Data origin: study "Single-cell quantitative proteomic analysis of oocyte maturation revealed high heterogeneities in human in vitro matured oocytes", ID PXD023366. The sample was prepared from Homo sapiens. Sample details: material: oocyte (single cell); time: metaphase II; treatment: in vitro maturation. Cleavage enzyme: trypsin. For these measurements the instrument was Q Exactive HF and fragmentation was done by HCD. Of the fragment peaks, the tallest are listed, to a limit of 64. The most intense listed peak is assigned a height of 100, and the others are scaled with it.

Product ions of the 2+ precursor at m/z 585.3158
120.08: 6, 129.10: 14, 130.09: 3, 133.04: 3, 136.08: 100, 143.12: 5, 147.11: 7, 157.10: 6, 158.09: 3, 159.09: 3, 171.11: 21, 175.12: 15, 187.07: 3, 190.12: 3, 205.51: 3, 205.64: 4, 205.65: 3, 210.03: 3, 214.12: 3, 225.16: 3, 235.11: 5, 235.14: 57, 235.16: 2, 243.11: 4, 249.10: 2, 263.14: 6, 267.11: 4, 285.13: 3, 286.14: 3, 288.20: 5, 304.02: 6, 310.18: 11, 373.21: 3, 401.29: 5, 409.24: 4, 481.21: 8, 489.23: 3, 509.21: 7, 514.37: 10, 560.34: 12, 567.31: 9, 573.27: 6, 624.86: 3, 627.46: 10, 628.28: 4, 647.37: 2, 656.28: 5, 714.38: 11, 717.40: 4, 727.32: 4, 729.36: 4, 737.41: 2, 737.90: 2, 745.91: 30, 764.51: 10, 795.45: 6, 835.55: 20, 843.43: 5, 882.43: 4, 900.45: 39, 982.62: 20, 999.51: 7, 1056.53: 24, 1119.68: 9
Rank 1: IGVGEFGTVYK
Assignment confidence: very high, 99%
Could also be: n/a
Modifications: none | Formula: C55H84N12O16 | Intensity explained: 47% | Species: Homo sapiens | Precursor neutral mass: 1168.617 Da | Order not fixed by the main ion series: G7-T8
Peaks accounted for:
* 120.08 = immonium F
* 129.10 = y1-H2O
* 130.09 = y1-NH3
* 136.08 = immonium Y
* 143.12 = a2
* 147.11 = y1
* 157.10 = int(GV)
* 171.11 = b2
* 187.07 = int(GE)
* 214.12 = int(GVG)
* 286.14 = int(VGE)
* 310.18 = y2
* 409.24 = y3
* 567.31 = y5
* 714.38 = y6
* 843.43 = y7
* 882.43 = y8-H2O
* 900.45 = y8
* 999.51 = y9
* 1056.53 = y10
Probably co-isolated: YVGGQEHFAHLLILR, 3+, precursor 584.99. Ions: y1 175.12, b2 263.14, y2 288.20, y3 401.29, y4 514.37, y5 627.46, y6 764.51, y7 835.55, y8 982.62, y9 1119.68